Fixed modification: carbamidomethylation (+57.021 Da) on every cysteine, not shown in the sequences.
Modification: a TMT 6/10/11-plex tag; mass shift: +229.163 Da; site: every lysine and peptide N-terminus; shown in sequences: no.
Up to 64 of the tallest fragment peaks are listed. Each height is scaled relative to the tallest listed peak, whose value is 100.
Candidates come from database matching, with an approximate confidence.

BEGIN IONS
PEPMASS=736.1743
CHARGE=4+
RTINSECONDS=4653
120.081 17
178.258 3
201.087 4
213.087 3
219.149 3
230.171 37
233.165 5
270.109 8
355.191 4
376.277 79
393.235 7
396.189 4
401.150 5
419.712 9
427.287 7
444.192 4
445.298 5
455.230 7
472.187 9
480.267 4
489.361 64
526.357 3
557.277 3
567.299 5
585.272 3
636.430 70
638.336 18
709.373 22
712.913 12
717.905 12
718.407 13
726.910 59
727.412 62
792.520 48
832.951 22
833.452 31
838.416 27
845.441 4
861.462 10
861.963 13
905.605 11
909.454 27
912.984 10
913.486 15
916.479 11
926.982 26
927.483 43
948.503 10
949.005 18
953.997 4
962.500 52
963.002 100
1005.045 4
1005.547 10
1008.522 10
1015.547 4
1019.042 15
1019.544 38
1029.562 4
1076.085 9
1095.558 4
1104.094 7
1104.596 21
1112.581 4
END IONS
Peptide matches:
  YSSAAEAVSKPDGMAILGVFLK (very strong)
Mods: only the fixed ones
Molecular formula: C126[13C]12H224N27[15N]3O37S
Precursor error: +2.6 ppm
Cleavages seen: 20 of 21
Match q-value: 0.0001
Neutral mass: 2940.668 Da
Order not fixed by the main ion series: P11-D12
Peaks accounted for:
376.28 → y1
489.36 → y2
636.43 → y3
792.52 → y5
905.61 → y6
393.24 → b1
480.27 → b2
567.30 → b3
638.34 → b4
709.37 → b5
838.42 → b6
909.45 → b7
1008.52 → b8
1095.56 → b9
726.91 → b10++
832.95 → b12++
861.46 → b13++
926.98 → b14++
962.50 → b15++
1019.04 → b16++
1104.09 → b18++
717.91 → b10-H2O++
201.09 → int. AE
213.09 → int. PD
270.11 → int. PDG
401.15 → int. PDGM
427.29 → int. SK-H2O
445.30 → int. SK
472.19 → int. PDGMA
585.27 → int. PDGMAI
120.08 → immonium F
230.17 → cleaved tag
718.41 → b10-H2O++ iso1
727.41 → b10++ iso1
833.45 → b12++ iso1
861.96 → b13++ iso1
927.48 → b14++ iso1
963.00 → b15++ iso1

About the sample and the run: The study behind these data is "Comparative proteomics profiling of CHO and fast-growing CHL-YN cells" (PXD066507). Sample organism: Cricetulus griseus. Recorded for this sample: tmt channels: CHO-K1-IgG cells, CHL-YN-IgG cells, lung tissue (triplicates); fraction: 24. Proteins were cut into peptides with trypsin. The fragmentation method was HCD, and the measurements were made on Orbitrap Fusion Lumos.